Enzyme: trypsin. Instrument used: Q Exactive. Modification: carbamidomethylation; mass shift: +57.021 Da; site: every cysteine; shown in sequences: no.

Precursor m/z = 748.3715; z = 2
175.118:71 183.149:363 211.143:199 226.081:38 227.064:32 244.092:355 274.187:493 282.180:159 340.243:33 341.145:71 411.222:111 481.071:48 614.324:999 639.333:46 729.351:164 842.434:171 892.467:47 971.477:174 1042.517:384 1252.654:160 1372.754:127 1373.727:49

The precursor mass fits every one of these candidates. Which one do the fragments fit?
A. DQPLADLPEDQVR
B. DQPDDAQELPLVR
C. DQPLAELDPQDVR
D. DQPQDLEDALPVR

C, i.e. DQPLAELDPQDVR. How many b and y ions match? 7 for A, 5 for B, 10 for C and 5 for D.

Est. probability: 0.99
Fragment assignments: 175.118 is y1, 183.149 is internal PL-CO, 211.143 is internal PL, 226.081 is b2-H2O, 227.064 is b2-NH3, 244.092 is b2, 274.187 is y2, 282.180 is internal PLA, 341.145 is b3, 411.222 is internal PLAE, 614.324 is y5, 639.333 is internal PLAELD, 729.351 is y6, 842.434 is y7, 971.477 is y8, 1042.517 is y9, 1252.654 is y11